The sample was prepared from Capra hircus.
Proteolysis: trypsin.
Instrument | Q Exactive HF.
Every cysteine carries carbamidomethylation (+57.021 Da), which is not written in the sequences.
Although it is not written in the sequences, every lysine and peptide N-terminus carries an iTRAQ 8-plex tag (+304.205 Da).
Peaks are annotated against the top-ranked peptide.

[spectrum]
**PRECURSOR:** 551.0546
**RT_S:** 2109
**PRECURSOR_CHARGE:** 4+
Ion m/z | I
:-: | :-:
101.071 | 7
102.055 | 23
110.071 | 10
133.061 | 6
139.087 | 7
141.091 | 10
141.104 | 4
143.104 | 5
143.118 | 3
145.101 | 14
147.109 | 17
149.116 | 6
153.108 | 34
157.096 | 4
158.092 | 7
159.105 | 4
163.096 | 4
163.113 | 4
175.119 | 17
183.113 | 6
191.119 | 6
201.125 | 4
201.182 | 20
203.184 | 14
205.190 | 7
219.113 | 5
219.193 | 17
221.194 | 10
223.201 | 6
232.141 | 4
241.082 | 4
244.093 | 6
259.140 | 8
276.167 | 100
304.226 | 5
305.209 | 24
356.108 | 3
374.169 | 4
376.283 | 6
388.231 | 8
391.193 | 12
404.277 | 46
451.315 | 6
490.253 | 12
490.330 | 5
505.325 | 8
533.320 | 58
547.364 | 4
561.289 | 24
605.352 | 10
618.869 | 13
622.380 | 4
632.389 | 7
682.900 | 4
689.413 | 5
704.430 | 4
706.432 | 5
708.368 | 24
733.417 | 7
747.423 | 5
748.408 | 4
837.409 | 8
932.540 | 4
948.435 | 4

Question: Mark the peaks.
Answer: 175.119 y1 +R; 276.167 y2 +T; 391.193 y3 +D; 490.253 y4 +V; 561.289 y5 +A; 708.368 y6 +F; 837.409 y7 +E; 404.277 b1 +V; 533.320 b2 +E; 632.389 b3 +V; 689.413 b4 +G; 618.869 b6 2+ +KD; 682.900 b7 2+ +Q; 747.423 b8 2+ +E; 158.092 y1-NH3; 259.140 y2-NH3; 374.169 y3-NH3; 948.435 y8-NH3; 376.283 a1; 505.325 a2; 157.096 int VG; 191.119 int FA-CO; 219.113 int FA; 244.093 int DQ; 490.330 int GK; 605.352 int GKD; 733.417 int GKDQ; 101.071 immonium Q; 102.055 immonium E

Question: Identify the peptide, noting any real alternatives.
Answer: VEVGKDQEFAVDTR [99%]

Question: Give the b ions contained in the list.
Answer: b1, b2, b3, b4, b6, b7 and b8.

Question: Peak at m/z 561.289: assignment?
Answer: mz=561.289; ion=y5; description=the last 5 residues (AVDTR), charge 1+

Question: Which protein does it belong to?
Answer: Filamin B (FLNB, A0A452ETD8), residues 956 to 969 (other genes whose proteins hold it: 8).